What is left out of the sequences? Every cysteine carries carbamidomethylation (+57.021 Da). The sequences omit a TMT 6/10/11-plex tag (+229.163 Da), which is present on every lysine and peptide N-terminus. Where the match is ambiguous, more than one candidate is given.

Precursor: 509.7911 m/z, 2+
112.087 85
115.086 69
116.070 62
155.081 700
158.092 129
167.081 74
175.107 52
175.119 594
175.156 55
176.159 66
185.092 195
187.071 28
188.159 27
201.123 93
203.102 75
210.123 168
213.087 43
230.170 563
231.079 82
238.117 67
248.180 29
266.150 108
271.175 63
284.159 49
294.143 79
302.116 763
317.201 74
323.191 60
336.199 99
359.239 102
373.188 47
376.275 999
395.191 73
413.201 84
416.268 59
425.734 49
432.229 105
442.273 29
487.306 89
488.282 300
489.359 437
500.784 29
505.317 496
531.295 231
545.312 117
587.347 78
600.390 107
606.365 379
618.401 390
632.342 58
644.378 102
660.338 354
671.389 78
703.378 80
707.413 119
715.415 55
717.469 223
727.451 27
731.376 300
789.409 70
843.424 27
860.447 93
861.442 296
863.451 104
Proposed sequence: SVDEAIR
How sure: possible, 50%
Also possible: SVDEALR (possible, 50%)
Leucine and isoleucine cannot be told apart here.
Observed mass: 1017.568 Da
Assignments for the leading candidate:
y1	175.12
y3	359.24
y4	488.28
b1	317.20
b2	416.27
b3	531.30
b4	660.34
b5	731.38
y1-NH3	158.09
y2-NH3	271.18
a4	632.34
a5	703.38
parent-H2O 2+	500.78
Imm-R-NH3	112.09
whole tag	230.17

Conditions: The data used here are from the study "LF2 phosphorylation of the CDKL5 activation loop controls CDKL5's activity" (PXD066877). Sample from Chlamydomonas reinhardtii. Digestion enzyme: trypsin. Fragmentation type: HCD.